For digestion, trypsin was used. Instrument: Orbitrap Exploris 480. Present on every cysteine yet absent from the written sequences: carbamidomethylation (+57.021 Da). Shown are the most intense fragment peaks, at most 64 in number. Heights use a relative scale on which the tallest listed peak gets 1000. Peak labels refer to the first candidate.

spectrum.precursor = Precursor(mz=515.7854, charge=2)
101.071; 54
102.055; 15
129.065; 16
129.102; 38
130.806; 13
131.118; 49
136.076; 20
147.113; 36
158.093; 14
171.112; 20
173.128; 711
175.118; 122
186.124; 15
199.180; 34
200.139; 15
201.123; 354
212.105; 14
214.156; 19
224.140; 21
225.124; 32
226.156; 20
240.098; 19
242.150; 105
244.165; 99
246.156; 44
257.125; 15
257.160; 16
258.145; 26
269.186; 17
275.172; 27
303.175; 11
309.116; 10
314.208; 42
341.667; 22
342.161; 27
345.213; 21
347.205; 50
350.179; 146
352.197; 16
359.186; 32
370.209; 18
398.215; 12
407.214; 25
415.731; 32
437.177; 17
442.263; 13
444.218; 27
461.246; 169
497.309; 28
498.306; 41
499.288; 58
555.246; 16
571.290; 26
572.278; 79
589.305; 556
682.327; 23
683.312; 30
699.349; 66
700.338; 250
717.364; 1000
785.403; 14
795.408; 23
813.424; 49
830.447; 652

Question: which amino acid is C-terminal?
R (arginine).

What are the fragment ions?
175.118 y1, 246.156 y2, 347.205 y3, 461.246 y4, 589.305 y5, 717.364 y6, 359.186 y6^2, 830.447 y7, 415.731 y7^2, 201.123 b2, 314.208 b3, 442.263 b4, 785.403 b7, 158.093 y1-NH3, 444.218 y4-NH3, 571.290 y5-H2O, 572.278 y5-NH3, 699.349 y6-H2O, 700.338 y6-NH3, 350.179 y6-H2O^2, 813.424 y7-NH3, 407.214 y7-NH3^2, 173.128 a2, 214.156 int(IQ-CO), 242.150 int(IQ), 257.125 int(QQ), 370.209 int(IQQ), 101.071 Q immonium

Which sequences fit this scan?
SLIQQNTAR
Est. probability: 99%
Not ruled out: -

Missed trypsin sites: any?
The peptide contains none.

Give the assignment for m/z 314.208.
Ion: b3. m/z: 314.208. Corresponds to the first 3 residues (SLI), charge 1+.

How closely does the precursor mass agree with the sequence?
From the calculated m/z, 515.7856, an error of -0.4 ppm follows.

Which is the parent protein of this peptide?
Mitochondrial escape protein 2 (YME2, P32843), residues 157 to 165.